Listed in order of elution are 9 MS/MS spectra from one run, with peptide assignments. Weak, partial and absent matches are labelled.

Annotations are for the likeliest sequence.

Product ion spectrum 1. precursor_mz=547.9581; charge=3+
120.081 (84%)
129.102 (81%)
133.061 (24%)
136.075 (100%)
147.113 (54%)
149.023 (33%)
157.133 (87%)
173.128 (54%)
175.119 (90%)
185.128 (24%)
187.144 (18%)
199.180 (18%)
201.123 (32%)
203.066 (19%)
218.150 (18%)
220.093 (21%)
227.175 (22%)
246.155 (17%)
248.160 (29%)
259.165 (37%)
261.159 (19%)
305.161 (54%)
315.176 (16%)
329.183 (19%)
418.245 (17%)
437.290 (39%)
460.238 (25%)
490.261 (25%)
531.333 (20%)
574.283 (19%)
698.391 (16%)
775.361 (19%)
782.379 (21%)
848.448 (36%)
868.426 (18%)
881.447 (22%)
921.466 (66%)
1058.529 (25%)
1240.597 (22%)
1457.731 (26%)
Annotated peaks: 147.113 -> y(1), 218.150 -> y(2), 921.466 -> y(8), 1058.529 -> y(9), 1457.731 -> y(13), 185.128 -> b(2), 129.102 -> y(1)-H2O, 201.123 -> y(2)-NH3, 1240.597 -> y(11)-NH3, 157.133 -> a(2), 329.183 -> SIQ internal, 136.075 -> Y immonium
Plausible peptides:
  ALSIQAHPDKEYAAK [good]
Bond coverage: 5 of 14

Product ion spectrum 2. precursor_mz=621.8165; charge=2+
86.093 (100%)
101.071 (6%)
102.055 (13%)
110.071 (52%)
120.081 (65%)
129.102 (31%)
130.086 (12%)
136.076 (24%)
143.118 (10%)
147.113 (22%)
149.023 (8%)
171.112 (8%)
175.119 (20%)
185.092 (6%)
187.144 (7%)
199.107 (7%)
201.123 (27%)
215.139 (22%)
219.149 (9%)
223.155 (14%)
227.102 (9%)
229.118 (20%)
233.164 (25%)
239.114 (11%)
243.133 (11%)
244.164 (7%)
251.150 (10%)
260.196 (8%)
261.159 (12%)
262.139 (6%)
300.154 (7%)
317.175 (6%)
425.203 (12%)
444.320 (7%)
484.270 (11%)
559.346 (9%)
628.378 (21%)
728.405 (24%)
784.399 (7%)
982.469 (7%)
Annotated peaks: 147.113 -> y(1), 262.139 -> y(2), 425.203 -> y(3), 982.469 -> y(8), 261.159 -> b(2), 129.102 -> y(1)-H2O, 130.086 -> y(1)-NH3, 233.164 -> a(2), 102.055 -> E immonium, 120.081 -> F immonium, 136.076 -> Y immonium
Plausible peptides:
  IFVEESIYDK [good]
Bond coverage: 4 of 9

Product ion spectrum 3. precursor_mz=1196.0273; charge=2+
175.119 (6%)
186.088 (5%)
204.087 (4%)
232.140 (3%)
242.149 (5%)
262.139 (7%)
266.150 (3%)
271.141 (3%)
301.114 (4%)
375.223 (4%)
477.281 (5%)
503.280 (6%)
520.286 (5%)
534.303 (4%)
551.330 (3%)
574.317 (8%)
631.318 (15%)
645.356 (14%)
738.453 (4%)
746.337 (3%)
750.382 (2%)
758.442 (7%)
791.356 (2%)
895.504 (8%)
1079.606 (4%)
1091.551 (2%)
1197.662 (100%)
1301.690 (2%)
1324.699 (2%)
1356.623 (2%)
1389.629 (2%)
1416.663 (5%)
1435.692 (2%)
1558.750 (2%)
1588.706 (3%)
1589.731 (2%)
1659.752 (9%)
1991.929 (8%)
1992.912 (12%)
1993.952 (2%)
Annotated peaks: 262.139 -> y(2), 375.223 -> y(3), 503.280 -> y(5), 574.317 -> y(6), 645.356 -> y(7), 758.442 -> y(8), 895.504 -> y(9), 1079.606 -> y(11), 186.088 -> b(2), 301.114 -> b(3), 242.149 -> GAI internal, 271.141 -> AAGA internal
Plausible peptides:
  NADM[Oxidation]SEEM[Oxidation]QEDAIHIAAGAIDK [good]
Bond coverage: 10 of 21

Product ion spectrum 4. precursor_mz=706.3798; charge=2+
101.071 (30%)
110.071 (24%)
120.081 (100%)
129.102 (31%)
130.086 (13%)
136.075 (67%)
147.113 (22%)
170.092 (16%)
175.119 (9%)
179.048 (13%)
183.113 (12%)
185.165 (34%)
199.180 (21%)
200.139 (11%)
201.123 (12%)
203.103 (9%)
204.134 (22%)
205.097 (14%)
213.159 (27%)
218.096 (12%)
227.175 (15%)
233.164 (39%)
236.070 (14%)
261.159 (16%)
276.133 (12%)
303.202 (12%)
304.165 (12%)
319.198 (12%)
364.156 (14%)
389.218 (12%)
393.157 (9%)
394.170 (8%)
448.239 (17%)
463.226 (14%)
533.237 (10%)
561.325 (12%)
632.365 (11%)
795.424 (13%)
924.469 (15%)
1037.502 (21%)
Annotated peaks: 147.113 -> y(1), 319.198 -> y(3), 448.239 -> y(4), 561.325 -> y(5), 632.365 -> y(6), 795.424 -> y(7), 924.469 -> y(8), 261.159 -> b(2), 389.218 -> b(3), 129.102 -> y(1)-H2O, 130.086 -> y(1)-NH3, 233.164 -> a(2), 276.133 -> FQ internal, 101.071 -> Q immonium, 120.081 -> F immonium, 136.075 -> Y immonium
Plausible peptides:
  LFQVEYAIEATK [firm]
Bond coverage: 9 of 11

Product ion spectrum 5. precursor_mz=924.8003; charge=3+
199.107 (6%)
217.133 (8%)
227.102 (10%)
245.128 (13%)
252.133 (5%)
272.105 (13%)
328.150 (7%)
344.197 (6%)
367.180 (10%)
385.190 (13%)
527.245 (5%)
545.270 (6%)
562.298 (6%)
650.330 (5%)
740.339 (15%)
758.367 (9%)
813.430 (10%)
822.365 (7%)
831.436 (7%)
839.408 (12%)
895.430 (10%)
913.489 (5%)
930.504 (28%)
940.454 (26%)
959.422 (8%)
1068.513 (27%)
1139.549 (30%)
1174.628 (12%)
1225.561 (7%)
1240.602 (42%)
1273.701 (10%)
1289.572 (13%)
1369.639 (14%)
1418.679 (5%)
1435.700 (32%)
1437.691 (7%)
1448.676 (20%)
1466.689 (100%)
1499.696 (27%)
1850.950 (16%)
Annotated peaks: 822.365 -> y(7), 959.422 -> y(8), 1289.572 -> y(11), 1499.696 -> y(13), 562.298 -> b(5), 831.436 -> b(8), 930.504 -> b(9), 1174.628 -> b(11), 1273.701 -> b(12), 758.367 -> y(7)-CH4SO, 895.430 -> y(8)-CH4SO, 1225.561 -> y(11)-CH4SO, 1435.700 -> y(13)-CH4SO, 545.270 -> b(5)-NH3, 813.430 -> b(8)-H2O, 913.489 -> b(9)-NH3, 1240.602 -> b(23)-NH3++, 344.197 -> VPF internal
Plausible peptides:
  KVGYNPATVPFVPISGWHGDNM[Oxidation]IEK [good]
Bond coverage: 8 of 24

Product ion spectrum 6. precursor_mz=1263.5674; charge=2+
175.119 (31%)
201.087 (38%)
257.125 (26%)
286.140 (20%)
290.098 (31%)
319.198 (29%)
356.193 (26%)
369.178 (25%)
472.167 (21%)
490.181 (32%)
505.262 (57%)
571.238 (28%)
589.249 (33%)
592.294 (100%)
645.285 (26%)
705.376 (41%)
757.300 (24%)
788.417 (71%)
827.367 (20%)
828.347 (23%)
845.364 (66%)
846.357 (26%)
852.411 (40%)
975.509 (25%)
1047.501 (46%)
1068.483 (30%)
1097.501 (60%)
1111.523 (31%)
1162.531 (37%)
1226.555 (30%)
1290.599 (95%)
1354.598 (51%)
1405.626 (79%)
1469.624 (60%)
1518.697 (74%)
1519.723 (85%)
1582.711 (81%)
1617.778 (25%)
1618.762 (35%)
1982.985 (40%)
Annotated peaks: 319.198 -> y(3), 505.262 -> y(5), 592.294 -> y(6), 705.376 -> y(7), 852.411 -> y(8), 1111.523 -> y(10), 1354.598 -> y(13), 1469.624 -> y(14), 1582.711 -> y(15), 201.087 -> b(2), 490.181 -> b(5), 589.249 -> b(6), 845.364 -> b(9), 788.417 -> y(8)-CH4SO, 1290.599 -> y(13)-CH4SO, 1405.626 -> y(14)-CH4SO, 1617.778 -> y(16)-CH4SO, 472.167 -> b(5)-H2O, 571.238 -> b(6)-H2O, 757.300 -> b(8)-NH3, 828.347 -> b(9)-NH3, 257.125 -> ANA internal, 286.140 -> DVA internal, 290.098 -> SSD internal, 356.193 -> VANA internal
Plausible peptides:
  AESSDVANAVLDGADC[Carbamidomethyl]VM[Oxidation]LSGETAK [firm]
Bond coverage: 13 of 24

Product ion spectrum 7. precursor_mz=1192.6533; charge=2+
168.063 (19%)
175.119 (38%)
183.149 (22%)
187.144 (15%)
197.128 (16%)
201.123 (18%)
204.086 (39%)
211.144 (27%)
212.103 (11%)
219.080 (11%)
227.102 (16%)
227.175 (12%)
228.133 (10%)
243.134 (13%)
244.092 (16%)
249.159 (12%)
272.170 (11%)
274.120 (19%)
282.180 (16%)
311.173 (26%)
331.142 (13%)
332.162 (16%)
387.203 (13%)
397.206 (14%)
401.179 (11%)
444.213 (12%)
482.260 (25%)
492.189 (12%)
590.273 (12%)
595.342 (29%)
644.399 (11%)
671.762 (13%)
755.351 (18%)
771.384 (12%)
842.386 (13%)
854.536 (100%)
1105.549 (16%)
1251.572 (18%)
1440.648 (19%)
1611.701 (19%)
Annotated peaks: 644.399 -> y(6), 854.536 -> y(8), 219.080 -> b(2), 332.162 -> b(3), 492.189 -> b(4)
Plausible peptides:
  AM[Oxidation]IC[Carbamidomethyl]IITNPVNSTVPIAAEILK [tentative]

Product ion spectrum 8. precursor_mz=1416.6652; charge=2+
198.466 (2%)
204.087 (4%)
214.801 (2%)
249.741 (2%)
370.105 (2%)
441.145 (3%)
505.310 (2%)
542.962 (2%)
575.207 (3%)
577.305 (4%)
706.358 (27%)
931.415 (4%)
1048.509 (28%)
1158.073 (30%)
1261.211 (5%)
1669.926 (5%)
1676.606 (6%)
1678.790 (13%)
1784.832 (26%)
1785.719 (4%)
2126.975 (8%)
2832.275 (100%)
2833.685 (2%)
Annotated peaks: 577.305 -> y(5), 706.358 -> y(6), 1048.509 -> y(9), 1678.790 -> y(15), 1158.073 -> y(20)++, 575.207 -> b(6), 1784.832 -> b(16), 2126.975 -> b(19), 931.415 -> y(8)-H2O
Plausible peptides:
  [Gln->pyro-Glu]-QFGSDGYFIRPTVFADVQDEMSIAR [good]
Bond coverage: 6 of 24

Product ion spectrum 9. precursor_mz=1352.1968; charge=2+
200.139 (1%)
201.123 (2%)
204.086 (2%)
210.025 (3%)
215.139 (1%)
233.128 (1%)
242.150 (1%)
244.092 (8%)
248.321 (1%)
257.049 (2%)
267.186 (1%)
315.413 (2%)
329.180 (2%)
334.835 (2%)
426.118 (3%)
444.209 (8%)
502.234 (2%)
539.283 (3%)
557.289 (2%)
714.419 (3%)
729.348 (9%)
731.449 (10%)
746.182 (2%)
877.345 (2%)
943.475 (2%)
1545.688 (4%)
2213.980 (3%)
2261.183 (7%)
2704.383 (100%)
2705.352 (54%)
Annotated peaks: 731.449 -> y(6), 201.123 -> b(2), 329.180 -> b(3), 444.209 -> b(4), 557.289 -> b(5), 714.419 -> y(6)-NH3, 539.283 -> b(5)-H2O
Plausible peptides:
  SLQDIIAILGMDELSEEDRLTVSR [tentative]

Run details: The sample was sourced from Schistosoma mansoni. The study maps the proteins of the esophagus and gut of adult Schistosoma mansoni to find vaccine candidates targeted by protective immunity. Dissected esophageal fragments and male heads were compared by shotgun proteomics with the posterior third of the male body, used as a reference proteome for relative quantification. Digested with trypsin.